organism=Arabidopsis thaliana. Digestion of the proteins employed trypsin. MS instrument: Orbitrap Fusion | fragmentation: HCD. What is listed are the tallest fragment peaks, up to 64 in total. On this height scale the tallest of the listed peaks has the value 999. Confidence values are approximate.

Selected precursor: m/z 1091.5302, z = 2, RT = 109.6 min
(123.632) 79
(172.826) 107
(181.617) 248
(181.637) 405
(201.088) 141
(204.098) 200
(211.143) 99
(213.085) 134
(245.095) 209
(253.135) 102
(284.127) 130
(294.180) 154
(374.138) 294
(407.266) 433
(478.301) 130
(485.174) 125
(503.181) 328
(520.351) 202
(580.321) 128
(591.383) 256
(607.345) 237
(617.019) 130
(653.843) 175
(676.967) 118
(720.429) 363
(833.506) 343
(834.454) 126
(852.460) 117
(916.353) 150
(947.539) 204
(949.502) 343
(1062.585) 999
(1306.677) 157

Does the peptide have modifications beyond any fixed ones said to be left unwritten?
Yes, as follows: oxidation on M12.

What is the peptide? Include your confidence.
IPPVLAELNDPM[Oxidation]EEAETIAN
Certainty: 0.99

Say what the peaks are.
201.088: int(AE), 204.098: y2, 211.143: b2, 213.085: int(DP), 245.095: int(PM[Oxidation]), 294.180: int(PPV), 374.138: int(PM[Oxidation]E), 407.266: b4, 478.301: int(PPVLA), 503.181: int(PM[Oxidation]EE), 520.351: b5, 591.383: b6, 607.345: int(PPVLAE), 720.429: b7, 833.506: b8, 947.539: b9, 1062.585: b10, 1306.677: b12